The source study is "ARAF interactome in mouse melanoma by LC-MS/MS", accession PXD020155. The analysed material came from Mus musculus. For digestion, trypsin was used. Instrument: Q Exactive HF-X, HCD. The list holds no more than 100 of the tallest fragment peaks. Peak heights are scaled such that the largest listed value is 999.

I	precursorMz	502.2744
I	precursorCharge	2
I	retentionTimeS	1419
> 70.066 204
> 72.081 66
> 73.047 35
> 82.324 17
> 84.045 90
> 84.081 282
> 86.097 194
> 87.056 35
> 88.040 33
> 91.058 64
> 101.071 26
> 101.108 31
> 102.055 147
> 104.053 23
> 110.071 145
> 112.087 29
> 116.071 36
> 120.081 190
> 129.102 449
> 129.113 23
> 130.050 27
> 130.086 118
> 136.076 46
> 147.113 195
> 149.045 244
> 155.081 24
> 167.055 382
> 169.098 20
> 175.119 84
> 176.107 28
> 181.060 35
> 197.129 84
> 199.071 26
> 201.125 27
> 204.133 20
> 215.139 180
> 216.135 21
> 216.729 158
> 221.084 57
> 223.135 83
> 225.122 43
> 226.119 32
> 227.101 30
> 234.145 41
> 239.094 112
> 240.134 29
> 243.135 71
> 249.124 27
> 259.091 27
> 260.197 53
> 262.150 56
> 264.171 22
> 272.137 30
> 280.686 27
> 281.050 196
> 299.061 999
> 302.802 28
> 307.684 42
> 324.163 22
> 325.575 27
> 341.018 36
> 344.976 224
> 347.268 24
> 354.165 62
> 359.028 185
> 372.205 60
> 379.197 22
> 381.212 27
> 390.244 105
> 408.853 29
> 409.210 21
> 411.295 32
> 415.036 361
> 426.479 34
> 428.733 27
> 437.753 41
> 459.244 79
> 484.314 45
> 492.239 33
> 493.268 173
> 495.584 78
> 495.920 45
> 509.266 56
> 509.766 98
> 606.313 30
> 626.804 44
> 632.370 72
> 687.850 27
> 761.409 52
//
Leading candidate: ELEEIKSR
Estimated confidence: 0.98
Other candidates: nothing close
Mods: none | Formula: C42H74N12O16 | Calculated monoisotopic mass: 1002.5346 Da | Error: -0.3 ppm | Intensity explained: 23% | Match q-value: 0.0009 | Source protein: Cytospin-A (Specc1l, Q2KN98) | Residues: 792-799 | Species: Mus musculus | Measured neutral mass: 1002.534 Da | Order taken from the database: E4-I5
Assignments:
- immonium E-H2O, 84.045
- immonium K-NH3, 84.081
- immonium L/I, 86.097
- immonium K, 101.108
- a1, 102.055
- immonium R-NH3, 112.087
- immonium R, 129.113
- y1, 175.119
- a2, 215.139
- b2-H2O, 225.122
- b2, 243.135
- y2, 262.150
- y5-H2O^2, 307.684
- b3-H2O, 354.165
- y6-H2O^2, 372.205
- y6^2, 381.212
- y3, 390.244
- y7^2, 437.753
- precursor-H2O^2, 493.268
- y5, 632.370
- y6, 761.409